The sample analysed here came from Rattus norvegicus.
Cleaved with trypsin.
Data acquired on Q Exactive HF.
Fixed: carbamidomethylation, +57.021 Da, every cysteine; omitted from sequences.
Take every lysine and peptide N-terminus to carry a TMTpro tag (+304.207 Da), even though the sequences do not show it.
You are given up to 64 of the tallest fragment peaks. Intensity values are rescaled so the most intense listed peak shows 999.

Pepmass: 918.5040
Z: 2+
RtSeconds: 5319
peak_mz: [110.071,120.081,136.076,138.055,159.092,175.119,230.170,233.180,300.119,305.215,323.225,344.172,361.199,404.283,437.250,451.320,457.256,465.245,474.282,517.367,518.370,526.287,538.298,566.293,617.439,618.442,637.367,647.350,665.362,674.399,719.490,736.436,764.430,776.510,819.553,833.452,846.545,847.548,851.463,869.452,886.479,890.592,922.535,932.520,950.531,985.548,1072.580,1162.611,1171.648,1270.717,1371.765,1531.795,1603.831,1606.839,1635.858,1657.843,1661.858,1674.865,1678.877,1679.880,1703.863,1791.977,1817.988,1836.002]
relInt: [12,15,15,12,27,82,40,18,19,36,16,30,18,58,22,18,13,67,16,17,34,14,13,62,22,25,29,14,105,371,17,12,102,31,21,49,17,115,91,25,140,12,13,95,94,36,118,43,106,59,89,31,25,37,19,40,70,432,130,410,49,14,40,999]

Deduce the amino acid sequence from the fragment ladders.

The 2+ precursor ion, m/z 918.5040, has neutral mass 1834.993 Da.

y series, C-terminal residue first, counted from water plus a proton (19.018):
y1 175.119: +156.101 = R
y2 361.199: +186.080 = W
y3 474.282: +113.083 = L/I
y5 674.399: +200.117 = a gap consistent with L/I + S, or T + V
y7 886.479: +212.080 = a gap consistent with D + P
y8 985.548: +99.069 = V
y9 1072.580: +87.032 = S
y10 1171.648: +99.068 = V
y11 1270.717: +99.069 = V
y12 1371.765: +101.048 = T
Delta mass, final y ion to intact peptide (MH+): 464.24 = C(+57.02) with the terminal +304.21

We read the b series from the N-terminus, starting from a proton (1.007):
b1 465.245: +464.238 = C(+57.02) with the terminal +304.21
b2 566.293: +101.048 = T
b3 665.362: +99.069 = V
b4 764.430: +99.068 = V
b5 851.463: +87.033 = S
b6 950.531: +99.068 = V
b8 1162.611: +212.080 = a gap consistent with D + P

The steps fix CTVVSV<gap 212.080><gap 200.117>LWR, where a mass stands for residues that they leave open. Leu and Ile weigh the same, so both are written L.

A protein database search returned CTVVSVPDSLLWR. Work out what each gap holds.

The gap of 212.080 is PD, calculated 212.080.
The gap of 200.117 is SL, calculated 200.116.
Total: 1834.994 Da calculated, 1834.993 Da from the precursor.

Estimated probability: 0.99
Fragment ions: 175.119 = y1, 361.199 = y2, 474.282 = y3, 674.399 = y5, 886.479 = y7, 985.548 = y8, 1072.580 = y9, 1171.648 = y10, 1270.717 = y11, 1371.765 = y12, 465.245 = b1, 566.293 = b2, 665.362 = b3, 764.430 = b4, 851.463 = b5, 950.531 = b6, 1162.611 = b8, 344.172 = y2-NH3, 457.256 = y3-NH3, 869.452 = y7-NH3, 647.350 = b3-H2O, 833.452 = b5-H2O, 932.520 = b6-H2O, 437.250 = a1, 538.298 = a2, 637.367 = a3, 736.436 = a4, 922.535 = a6, 1836.002 = precursor, 300.119 = internal PDS, 526.287 = internal PDSLL, 159.092 = imm. W, 305.215 = cleaved tag